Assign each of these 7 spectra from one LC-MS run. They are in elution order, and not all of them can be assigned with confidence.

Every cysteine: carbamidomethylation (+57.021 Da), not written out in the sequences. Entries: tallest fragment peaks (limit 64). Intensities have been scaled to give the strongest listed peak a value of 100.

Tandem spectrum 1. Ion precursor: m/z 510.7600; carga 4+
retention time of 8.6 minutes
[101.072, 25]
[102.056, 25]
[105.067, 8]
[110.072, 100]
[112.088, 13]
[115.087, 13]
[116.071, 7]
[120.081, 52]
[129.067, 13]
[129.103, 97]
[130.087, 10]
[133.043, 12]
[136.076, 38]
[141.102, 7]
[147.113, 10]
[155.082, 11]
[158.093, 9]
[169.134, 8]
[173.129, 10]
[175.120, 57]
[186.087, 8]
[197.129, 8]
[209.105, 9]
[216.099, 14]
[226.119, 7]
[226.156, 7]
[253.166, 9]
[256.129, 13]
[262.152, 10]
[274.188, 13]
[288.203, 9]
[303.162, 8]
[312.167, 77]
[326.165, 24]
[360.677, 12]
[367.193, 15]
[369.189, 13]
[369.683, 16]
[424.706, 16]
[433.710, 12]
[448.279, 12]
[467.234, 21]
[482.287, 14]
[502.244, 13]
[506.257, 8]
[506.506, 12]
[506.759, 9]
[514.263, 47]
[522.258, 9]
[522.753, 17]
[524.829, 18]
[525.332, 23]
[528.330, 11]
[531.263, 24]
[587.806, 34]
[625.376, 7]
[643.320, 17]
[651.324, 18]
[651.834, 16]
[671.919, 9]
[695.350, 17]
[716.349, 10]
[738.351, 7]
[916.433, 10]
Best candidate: LREDHSQLQAECERLR (prob. 0.90)
Bonds covered: 9 of 15 | Precursor neutral mass: 2039.011 Da | Stretches of unproven order: L1-D4, A10-E11, C12-R14
What each peak is: 101.07 [immonium Q]; 102.06 [immonium E]; 110.07 [immonium H]; 112.09 [immonium R-NH3]; 133.04 [immonium C(cam)]; 158.09 [y1-NH3]; 175.12 [y1]; 216.10 [internal SQ]; 253.17 [b2-NH3]; 288.20 [y2]; 326.17 [b5 2+]; 360.68 [b6-H2O 2+]; 367.19 [y5 2+]; 369.68 [b6 2+]; 424.71 [b7-H2O 2+]; 433.71 [b7 2+]; 467.23 [y7 2+]; 506.26 [parent-H2O 4+]; 506.51 [parent-NH3 4+]; 506.76 [parent-NH3 4+ iso1]; 514.26 [b4]; 522.26 [y8-H2O 2+]; 522.75 [y8-NH3 2+]; 531.26 [y8 2+]; 587.81 [y9 2+]; 643.32 [y10-NH3 2+]; 651.32 [b5]; 651.83 [y10 2+]; 695.35 [y11 2+]; 716.35 [y5-NH3]; 738.35 [b6]; 916.43 [y7-NH3]

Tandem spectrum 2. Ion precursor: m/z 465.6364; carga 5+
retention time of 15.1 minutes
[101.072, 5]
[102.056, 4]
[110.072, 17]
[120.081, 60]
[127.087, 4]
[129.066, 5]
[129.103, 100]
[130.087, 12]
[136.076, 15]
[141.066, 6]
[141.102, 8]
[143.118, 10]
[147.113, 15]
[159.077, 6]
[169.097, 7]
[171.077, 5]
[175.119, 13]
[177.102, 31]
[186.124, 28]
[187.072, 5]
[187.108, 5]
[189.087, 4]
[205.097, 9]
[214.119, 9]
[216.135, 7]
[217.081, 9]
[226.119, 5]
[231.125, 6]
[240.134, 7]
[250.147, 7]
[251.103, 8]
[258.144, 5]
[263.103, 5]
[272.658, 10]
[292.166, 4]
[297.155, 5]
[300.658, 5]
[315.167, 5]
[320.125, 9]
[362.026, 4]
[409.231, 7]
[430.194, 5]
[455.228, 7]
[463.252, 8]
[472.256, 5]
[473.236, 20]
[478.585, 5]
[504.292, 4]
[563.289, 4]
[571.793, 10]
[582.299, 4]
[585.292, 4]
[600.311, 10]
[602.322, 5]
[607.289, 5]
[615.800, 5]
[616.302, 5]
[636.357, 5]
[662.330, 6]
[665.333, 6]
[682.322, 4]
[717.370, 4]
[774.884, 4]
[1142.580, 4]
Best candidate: ADKSAVGFDYKGEVEKHTSQK (prob. 0.90)
Bonds covered: 9 of 20 | Precursor neutral mass: 2323.146 Da | Stretches of unproven order: A1-D2, S4-A5, V6-F8, Y10-K11, G12-K16, T18-Q20
What each peak is: 101.07 [immonium Q]; 102.06 [immonium E]; 110.07 [immonium H]; 120.08 [immonium F]; 129.10 [y1-H2O]; 130.09 [y1-NH3]; 136.08 [immonium Y]; 147.11 [y1]; 159.08 [a2]; 187.07 [b2]; 258.14 [y2-NH3]; 297.16 [b3-H2O]; 300.66 [y5 2+]; 315.17 [b3]; 320.13 [internal GFD]; 455.23 [b5-H2O]; 463.25 [y4]; 473.24 [b5]; 478.59 [y12 3+]; 571.79 [y10 2+]; 582.30 [y5-H2O]; 600.31 [y5]; 717.37 [y12 2+]; 774.88 [y13 2+]; 1142.58 [y10]

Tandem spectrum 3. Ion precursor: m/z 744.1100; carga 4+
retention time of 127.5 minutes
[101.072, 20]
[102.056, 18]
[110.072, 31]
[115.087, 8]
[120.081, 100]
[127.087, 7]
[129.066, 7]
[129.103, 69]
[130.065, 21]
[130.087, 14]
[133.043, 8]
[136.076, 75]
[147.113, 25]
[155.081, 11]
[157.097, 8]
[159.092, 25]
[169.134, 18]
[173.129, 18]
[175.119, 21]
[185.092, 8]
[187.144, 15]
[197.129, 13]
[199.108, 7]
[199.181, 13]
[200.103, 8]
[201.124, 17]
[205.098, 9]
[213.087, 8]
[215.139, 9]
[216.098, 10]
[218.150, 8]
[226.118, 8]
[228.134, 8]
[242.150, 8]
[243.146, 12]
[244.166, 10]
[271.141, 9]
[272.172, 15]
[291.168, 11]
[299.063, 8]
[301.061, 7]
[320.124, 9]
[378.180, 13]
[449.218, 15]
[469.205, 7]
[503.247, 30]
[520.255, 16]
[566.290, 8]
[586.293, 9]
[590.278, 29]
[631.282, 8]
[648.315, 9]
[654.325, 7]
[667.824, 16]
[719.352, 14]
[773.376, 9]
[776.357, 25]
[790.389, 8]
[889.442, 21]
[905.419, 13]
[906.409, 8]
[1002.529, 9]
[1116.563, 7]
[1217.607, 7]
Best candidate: TIDHVKGDSFAYIQYESLDAAQAACAK as its M+1 isotope (prob. 0.90)
Bonds covered: 13 of 26 | Precursor neutral mass: 2972.411 Da (M+1 peak) | Stretches of unproven order: T1-I2, D3-V5, K6-A11, I13-L18
What each peak is: 101.07 [immonium Q]; 102.06 [immonium E]; 110.07 [immonium H]; 120.08 [immonium F]; 129.10 [y1-H2O]; 130.09 [y1-NH3]; 133.04 [immonium C(cam)]; 136.08 [immonium Y]; 147.11 [y1]; 187.14 [a2]; 197.13 [b2-H2O]; 200.10 [internal AQ]; 201.12 [y2-NH3]; 215.14 [b2]; 218.15 [y2]; 242.15 [internal IQ]; 271.14 [internal AAQ]; 378.18 [y3]; 449.22 [y4]; 520.26 [y5]; 566.29 [b5]; 586.29 [b11 2+]; 631.28 [y6-NH3]; 648.32 [y6]; 667.82 [b12 2+]; 719.35 [y7]; 790.39 [y8]; 905.42 [y9]

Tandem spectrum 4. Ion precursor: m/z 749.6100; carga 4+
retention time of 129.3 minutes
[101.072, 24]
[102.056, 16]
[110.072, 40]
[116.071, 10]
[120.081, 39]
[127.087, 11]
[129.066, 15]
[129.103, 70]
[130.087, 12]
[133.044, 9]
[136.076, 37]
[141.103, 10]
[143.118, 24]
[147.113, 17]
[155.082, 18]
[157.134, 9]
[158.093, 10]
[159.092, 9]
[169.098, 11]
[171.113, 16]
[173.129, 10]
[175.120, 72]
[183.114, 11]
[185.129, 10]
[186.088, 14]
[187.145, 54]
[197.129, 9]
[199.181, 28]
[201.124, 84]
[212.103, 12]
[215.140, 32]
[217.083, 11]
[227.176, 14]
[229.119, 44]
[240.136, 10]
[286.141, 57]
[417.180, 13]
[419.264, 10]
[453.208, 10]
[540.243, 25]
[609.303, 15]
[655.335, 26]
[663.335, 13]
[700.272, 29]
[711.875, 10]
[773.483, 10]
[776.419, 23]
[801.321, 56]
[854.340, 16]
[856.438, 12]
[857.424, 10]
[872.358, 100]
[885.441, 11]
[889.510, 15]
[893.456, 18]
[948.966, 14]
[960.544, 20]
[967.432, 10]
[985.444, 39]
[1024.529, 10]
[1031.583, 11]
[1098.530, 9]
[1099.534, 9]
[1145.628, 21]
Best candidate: TLAGHEGKVMGLDISSDGQLIATCSYDR as its M+1 isotope (prob. 0.70) or TLAGHEGKVMGLDISSDGQ[+0.9840]LIATCSYDR (prob. 0.20)
Precursor neutral mass: 2994.411 Da (M+1 peak)
What each peak is, assuming the first: 101.07 [immonium Q]; 102.06 [immonium E]; 110.07 [immonium H]; 129.07 [internal AG]; 133.04 [immonium C(cam)]; 136.08 [immonium Y]; 143.12 [internal GL-CO]; 157.13 [internal LA-CO]; 158.09 [y1-NH3]; 171.11 [internal GL]; 173.13 [internal IS-CO]; 175.12 [y1]; 183.11 [internal IS-H2O]; 185.13 [internal LA]; 186.09 [internal GQ]; 187.15 [a2]; 197.13 [b2-H2O]; 199.18 [internal LI-CO]; 201.12 [internal IS]; 215.14 [b2]; 227.18 [internal LI]; 229.12 [internal LD]; 286.14 [internal GLD]; 417.18 [internal MGLD]; 453.21 [y3]; 540.24 [y4]; 609.30 [b6]; 655.34 [b13 2+]; 700.27 [y5]; 711.88 [b14 2+]; 801.32 [y6]; 872.36 [y7]; 948.97 [b19 2+]; 967.43 [y8-H2O]; 985.44 [y8]; 1024.53 [b10]; 1098.53 [y9]; 1099.53 [y9 iso1]

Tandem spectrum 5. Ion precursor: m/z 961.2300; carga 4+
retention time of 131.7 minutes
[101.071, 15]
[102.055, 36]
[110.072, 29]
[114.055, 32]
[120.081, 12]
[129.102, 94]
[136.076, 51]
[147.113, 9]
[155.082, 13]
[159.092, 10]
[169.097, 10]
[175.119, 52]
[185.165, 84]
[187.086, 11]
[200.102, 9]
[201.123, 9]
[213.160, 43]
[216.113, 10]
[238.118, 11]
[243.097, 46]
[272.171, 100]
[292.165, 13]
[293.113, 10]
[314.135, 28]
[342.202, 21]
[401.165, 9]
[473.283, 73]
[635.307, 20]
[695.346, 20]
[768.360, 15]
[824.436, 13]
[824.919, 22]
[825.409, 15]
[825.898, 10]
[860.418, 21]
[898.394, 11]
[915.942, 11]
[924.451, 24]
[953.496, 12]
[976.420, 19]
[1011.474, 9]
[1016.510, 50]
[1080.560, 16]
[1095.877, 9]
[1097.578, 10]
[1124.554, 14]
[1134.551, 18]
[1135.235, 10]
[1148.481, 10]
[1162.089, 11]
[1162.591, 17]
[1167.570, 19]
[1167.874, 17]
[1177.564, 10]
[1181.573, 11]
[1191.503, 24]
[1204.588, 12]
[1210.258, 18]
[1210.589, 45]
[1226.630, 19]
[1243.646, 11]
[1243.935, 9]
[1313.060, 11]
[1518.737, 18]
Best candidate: LVEVDSGRQIEYEYKLAQALHEMREQHDAQVR as its M+1 isotope (prob. 0.80) or LVEVDSGRQ[+0.9840]IEYEYKLAQALHEMREQHDAQVR (prob. 0.10)
Precursor neutral mass: 3840.891 Da (M+1 peak)
What each peak is, assuming the first: 101.07 [immonium Q]; 102.06 [immonium E]; 110.07 [immonium H]; 136.08 [immonium Y]; 175.12 [y1]; 185.17 [a2]; 200.10 [internal AQ]; 213.16 [b2]; 292.17 [internal YK]; 293.11 [internal EY]; 342.20 [b3]; 473.28 [y4]; 635.31 [y10 2+]; 695.35 [b12 2+]; 768.36 [y12 2+]; 860.42 [y14 2+]; 915.94 [y15-NH3 2+]; 924.45 [y15 2+]; 1016.51 [y17 2+]; 1080.56 [y18 2+]; 1095.88 [y27 3+]; 1162.09 [y19 2+]; 1162.59 [y19 2+ iso1]; 1210.26 [y30 3+]; 1210.59 [y30 3+ iso1]; 1226.63 [b11]; 1518.74 [b13]

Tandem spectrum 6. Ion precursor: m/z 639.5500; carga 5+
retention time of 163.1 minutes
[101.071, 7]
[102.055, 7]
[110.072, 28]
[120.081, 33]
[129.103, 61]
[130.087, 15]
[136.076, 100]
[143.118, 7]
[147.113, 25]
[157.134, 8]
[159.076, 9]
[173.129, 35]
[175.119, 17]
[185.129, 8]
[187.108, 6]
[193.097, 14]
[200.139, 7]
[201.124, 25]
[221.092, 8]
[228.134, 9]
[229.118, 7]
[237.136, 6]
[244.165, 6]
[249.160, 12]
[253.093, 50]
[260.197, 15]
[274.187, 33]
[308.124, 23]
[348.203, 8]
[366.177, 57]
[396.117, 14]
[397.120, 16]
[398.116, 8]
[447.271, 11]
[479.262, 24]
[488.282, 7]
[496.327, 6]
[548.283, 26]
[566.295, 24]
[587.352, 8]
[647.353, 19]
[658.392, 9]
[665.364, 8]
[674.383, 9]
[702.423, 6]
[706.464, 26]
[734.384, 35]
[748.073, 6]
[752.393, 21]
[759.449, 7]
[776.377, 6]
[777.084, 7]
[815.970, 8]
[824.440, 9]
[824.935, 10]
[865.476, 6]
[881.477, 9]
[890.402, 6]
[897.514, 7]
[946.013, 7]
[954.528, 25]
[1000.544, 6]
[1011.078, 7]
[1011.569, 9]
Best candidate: DHLLSVSLSGYINYLDRNNPSKPLHVIK as its M+1 isotope (prob. 0.90)
Bonds covered: 15 of 27 | Precursor neutral mass: 3192.714 Da (M+1 peak) | Stretches of unproven order: D1-H2, S9-Y11, L15-K22, P23-L24, H25-V26
What each peak is: 110.07 [immonium H]; 129.10 [y1-H2O]; 130.09 [y1-NH3]; 136.08 [immonium Y]; 147.11 [y1]; 173.13 [internal LS-CO]; 187.11 [internal SV]; 193.10 [internal GY-CO]; 200.14 [internal IN-CO]; 201.12 [internal LS]; 221.09 [internal GY]; 228.13 [internal IN]; 229.12 [internal LD]; 237.14 [internal HV]; 253.09 [b2]; 260.20 [y2]; 308.12 [internal SGY]; 348.20 [internal PLH]; 366.18 [b3]; 447.27 [internal PLHV]; 479.26 [b4]; 496.33 [y4]; 548.28 [b5-H2O]; 566.30 [b5]; 647.35 [b6-H2O]; 665.36 [b6]; 674.38 [y17 3+]; 706.46 [y6]; 734.38 [b7-H2O]; 752.39 [b7]; 815.97 [y14 2+]; 865.48 [b8]; 897.51 [y15 2+]; 946.01 [y16-NH3 2+]; 954.53 [y16 2+]; 1011.08 [y17 2+]

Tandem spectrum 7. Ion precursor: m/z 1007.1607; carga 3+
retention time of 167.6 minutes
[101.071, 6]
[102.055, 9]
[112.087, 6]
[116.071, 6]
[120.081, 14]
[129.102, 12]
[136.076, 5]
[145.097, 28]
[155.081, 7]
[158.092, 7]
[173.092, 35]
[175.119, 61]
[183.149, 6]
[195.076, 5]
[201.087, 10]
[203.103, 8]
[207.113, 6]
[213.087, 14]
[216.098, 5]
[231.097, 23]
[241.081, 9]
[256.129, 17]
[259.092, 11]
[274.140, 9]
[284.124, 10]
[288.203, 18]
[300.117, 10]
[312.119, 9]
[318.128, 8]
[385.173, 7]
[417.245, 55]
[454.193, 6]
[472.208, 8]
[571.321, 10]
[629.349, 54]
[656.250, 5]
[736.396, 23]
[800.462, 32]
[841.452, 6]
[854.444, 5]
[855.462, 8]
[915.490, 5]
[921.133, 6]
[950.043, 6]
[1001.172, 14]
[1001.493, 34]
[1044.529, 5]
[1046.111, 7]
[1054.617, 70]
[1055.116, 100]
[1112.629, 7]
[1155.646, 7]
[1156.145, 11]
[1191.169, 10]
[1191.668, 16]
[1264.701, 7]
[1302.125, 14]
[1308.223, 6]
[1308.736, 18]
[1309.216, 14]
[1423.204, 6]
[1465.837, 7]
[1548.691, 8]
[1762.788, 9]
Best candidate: EEAENTLQSFRQDVDNASLARLDLER (prob. 0.60)
Precursor neutral mass: 3018.460 Da
What each peak is: 101.07 [immonium Q]; 102.06 [a1]; 112.09 [immonium R-NH3]; 120.08 [immonium F]; 158.09 [y1-NH3]; 173.09 [internal EA-CO]; 175.12 [y1]; 201.09 [internal EA]; 216.10 [internal NT]; 231.10 [a2]; 241.08 [b2-H2O]; 259.09 [b2]; 312.12 [b3-H2O]; 417.25 [y3]; 629.35 [y11 2+]; 656.25 [b6-H2O]; 736.40 [y13 2+]; 855.46 [y7-NH3]; 921.13 [y24 3+]; 1001.49 [parent-NH3 3+]; 1044.53 [y18-NH3 2+]; 1302.13 [b23 2+]; 1548.69 [b13]; 1762.79 [b15]

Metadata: The material is from Homo sapiens. Sample conditions: material: peripheral blood mononuclear cells; treatment: inflammatory stimulation plus dexamethasone; extract: nuclear proteins; method: Q Exactive LC-MS/MS. Protease used: trypsin. Method used for fragmentation: HCD.